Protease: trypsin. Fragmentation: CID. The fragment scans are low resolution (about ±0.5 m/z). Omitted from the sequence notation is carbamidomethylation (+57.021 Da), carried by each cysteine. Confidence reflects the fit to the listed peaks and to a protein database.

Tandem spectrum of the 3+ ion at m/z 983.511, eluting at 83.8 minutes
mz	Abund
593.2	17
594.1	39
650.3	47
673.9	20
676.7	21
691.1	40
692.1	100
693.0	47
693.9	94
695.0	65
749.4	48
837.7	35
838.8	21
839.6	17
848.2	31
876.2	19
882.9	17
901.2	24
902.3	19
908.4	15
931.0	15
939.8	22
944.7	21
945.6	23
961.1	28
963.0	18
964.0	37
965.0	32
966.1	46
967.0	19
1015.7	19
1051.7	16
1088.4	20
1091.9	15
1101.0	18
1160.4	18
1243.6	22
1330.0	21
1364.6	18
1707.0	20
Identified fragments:
* 749.4 = y8
* 650.3 = y7
* 966.1 = b18²⁺
* 945.6 = b8
* 1243.6 = y13
* 1330.0 = b26²⁺
* 1015.7 = b19²⁺
* 1101.0 = b21²⁺
* 1364.6 = b13
* 593.2 = y6
* 931.0 = y19²⁺
Possible peptides: {"LQDIFSQLGSSSTIDLPQVAVVGSQSSGK": "fairly high, 90%"}
Modifications: none; Backbone bonds with an ion: 10 of 28; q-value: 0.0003; Observed mass: 2947.511 Da